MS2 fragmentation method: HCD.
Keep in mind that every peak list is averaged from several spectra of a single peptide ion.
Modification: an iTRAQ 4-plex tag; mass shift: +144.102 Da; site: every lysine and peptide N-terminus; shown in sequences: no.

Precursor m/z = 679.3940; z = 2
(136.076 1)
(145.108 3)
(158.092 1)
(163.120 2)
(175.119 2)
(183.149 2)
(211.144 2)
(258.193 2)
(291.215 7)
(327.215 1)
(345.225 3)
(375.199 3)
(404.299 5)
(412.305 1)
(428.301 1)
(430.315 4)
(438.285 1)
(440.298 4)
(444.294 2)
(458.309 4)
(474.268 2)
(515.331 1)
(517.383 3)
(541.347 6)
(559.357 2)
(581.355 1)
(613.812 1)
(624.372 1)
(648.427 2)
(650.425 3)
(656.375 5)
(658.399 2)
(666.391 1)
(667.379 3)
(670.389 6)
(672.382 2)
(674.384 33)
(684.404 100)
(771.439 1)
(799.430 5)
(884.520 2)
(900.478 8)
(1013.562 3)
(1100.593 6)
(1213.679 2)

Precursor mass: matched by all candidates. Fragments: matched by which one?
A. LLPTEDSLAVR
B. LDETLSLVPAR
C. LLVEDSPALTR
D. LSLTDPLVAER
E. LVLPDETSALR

LSLTDPLVAER (D). b and y ions that find a matching peak: 7 for A, 3 for B, 3 for C, 15 for D and 3 for E.

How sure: very high, 99%
Fragment ions: y6 (684.404), b5 (674.384), y8 (900.478), y10 (1100.593), precursor-H2O++ (670.389), b4-H2O (541.347), y7 (799.430), b5-H2O (656.375), b3 (458.309), a3 (430.315), b3-H2O (440.298), b2 (345.225), y3 (375.199), tag ion (145.108), y6-NH3 (667.379), y9 (1013.562), y4 (474.268), b7 (884.520), y1 (175.119), b4 (559.357), b1 (258.193), int PL (211.144), int PL-CO (183.149), b2-H2O (327.215), y6-H2O (666.391), b6 (771.439), y1-NH3 (158.092)